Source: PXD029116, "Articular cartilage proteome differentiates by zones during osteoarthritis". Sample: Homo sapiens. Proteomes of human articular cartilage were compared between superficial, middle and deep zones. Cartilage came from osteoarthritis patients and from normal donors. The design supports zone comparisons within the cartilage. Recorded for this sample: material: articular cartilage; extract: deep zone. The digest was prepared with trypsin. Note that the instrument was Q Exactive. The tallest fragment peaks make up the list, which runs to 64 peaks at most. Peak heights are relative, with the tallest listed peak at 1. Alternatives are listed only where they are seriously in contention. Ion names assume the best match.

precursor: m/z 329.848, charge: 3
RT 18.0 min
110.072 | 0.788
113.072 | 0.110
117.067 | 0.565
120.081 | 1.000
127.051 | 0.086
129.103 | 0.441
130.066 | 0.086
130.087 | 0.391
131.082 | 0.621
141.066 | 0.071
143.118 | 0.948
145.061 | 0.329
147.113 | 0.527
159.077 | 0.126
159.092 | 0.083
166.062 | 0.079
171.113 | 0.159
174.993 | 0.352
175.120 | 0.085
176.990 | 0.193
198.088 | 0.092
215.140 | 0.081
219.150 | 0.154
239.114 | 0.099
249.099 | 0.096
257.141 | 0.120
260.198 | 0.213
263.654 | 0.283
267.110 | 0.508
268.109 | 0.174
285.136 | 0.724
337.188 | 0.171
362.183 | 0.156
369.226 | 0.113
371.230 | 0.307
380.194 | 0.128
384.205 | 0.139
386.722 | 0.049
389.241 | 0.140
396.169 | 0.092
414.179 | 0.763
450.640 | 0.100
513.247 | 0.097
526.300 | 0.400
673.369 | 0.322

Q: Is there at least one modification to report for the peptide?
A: No modifications to list.

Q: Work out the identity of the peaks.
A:
| m/z | ion |
|---|---|
| 120.081 | imm. F |
| 143.118 | internal-AV-28 |
| 110.072 | imm. H |
| 414.179 | internal-FHE |
| 285.136 | internal-FH |
| 131.082 | internal-SA-28 |
| 117.067 | a2 |
| 147.113 | y1 |
| 267.110 | internal-HE |
| 129.103 | y1-18 |
| 526.300 | y4 |
| 130.087 | y1-17 |
| 145.061 | b2 |
| 673.369 | y5 |
| 371.230 | y3-18 |
| 263.654 | y4^2 |
| 260.198 | y2 |
| 337.188 | y5^2 |
| 171.113 | internal-AV |
| 362.183 | internal-HEI-18 |
| 389.241 | y3 |
| 384.205 | internal-VFH |
| 380.194 | internal-HEI |
| 159.077 | internal-SA |
| 257.141 | internal-FH-28 |
| 239.114 | internal-HE-28 |
| 513.247 | internal-VFHE |
| 249.099 | internal-HE-18 |
| 396.169 | internal-FHE-18 |
| 198.088 | b3-18 |
| 127.051 | b2-18 |
| 141.066 | internal-SA-18 |
| 386.722 | y6^2 |

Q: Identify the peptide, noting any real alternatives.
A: GSAVFHEIK
Certainty: near certain

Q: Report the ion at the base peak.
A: Assignment for m/z 120.081: imm. F, i.e. the immonium ion of phenylalanine.

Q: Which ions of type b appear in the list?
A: b2.